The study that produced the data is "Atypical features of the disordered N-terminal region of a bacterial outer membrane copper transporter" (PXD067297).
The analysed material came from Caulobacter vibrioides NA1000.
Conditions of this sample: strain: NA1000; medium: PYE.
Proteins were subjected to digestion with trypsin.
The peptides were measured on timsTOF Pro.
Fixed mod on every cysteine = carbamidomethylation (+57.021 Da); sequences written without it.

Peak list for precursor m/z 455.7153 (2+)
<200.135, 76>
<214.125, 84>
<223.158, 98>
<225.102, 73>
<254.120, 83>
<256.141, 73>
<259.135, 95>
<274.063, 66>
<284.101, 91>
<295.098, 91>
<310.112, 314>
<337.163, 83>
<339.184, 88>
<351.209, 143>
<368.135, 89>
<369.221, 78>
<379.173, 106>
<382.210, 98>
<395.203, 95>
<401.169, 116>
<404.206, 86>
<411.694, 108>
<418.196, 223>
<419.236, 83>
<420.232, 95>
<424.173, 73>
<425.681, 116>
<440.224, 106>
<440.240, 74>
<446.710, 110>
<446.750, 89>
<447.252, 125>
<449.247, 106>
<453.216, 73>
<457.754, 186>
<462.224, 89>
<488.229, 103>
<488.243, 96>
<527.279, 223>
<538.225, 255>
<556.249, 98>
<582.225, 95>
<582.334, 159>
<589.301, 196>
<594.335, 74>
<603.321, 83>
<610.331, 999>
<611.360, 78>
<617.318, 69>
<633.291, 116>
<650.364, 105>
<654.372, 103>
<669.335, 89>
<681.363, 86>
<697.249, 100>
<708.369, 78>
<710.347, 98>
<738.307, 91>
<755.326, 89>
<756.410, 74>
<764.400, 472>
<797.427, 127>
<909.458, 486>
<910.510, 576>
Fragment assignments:
b3	310.112
y7-H2O++	418.196
p-H2O++	446.710
y4	488.229
b5	538.225
Match: GDHLDKPE
Estimated probability: 0.30